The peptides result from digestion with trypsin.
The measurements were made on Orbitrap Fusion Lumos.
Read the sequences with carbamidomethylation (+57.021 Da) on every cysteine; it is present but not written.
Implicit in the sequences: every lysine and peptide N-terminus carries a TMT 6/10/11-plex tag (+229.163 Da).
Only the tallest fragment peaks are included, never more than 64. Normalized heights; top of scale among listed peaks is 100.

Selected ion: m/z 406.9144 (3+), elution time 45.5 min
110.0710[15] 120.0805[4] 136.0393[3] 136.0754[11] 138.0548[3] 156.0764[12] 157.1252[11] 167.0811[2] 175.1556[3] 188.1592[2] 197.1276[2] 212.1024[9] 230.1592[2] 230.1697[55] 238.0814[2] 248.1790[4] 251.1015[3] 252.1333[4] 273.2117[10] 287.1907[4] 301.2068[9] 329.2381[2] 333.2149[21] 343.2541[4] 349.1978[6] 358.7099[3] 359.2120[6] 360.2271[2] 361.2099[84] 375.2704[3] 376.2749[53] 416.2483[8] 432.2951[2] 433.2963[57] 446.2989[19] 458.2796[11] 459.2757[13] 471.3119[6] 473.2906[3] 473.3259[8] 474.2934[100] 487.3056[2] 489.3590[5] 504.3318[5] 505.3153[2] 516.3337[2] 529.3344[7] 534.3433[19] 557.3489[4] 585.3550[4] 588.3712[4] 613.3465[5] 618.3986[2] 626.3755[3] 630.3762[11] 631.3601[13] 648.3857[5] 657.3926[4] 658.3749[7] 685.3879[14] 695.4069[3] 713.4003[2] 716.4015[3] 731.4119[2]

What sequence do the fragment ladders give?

The neutral mass of the precursor (m/z 406.9144, 3+) is 1217.721 Da.

y ladder, read from the C-terminal end, beginning with water plus a proton (19.018):
y1 376.2749: +357.2571 = K(+229.16)
y2 433.2963: +57.0214 = G
y3 534.3433: +101.0470 = T
y4 648.3857: +114.0424 = N
Last y -> MH+ (whole peptide): 570.34 = an unread stretch

For the b series, read from the N-terminus and start from a proton (1.007):
b1 361.2099: +360.2026 = M with the terminal +229.16
b2 474.2934: +113.0835 = L/I
b4 685.3879: +211.0945 = maybe N + P; order not shown
The whole peptide (MH+ - H2O) lies 515.33 above the last b ion, matching an unread stretch

Joining the ladders at b 474.2934 and y 648.3857: 97.06 = P

Calculated mass 1217.721 Da; matched peptide MLPNTGK. Caveat: nothing in these steps tells L from I.

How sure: high
Annotation:
y(1)	376.2749
y(2)	433.2963
y(3)	534.3433
y(4)	648.3857
b(1)	361.2099
b(2)	474.2934
b(4)	685.3879
y(3)-H2O	516.3337
y(4)-H2O	630.3762
y(4)-NH3	631.3601
a(1)	333.2149
a(2)	446.2989
a(4)	657.3926
internal-PN	212.1024
tag ion	230.1697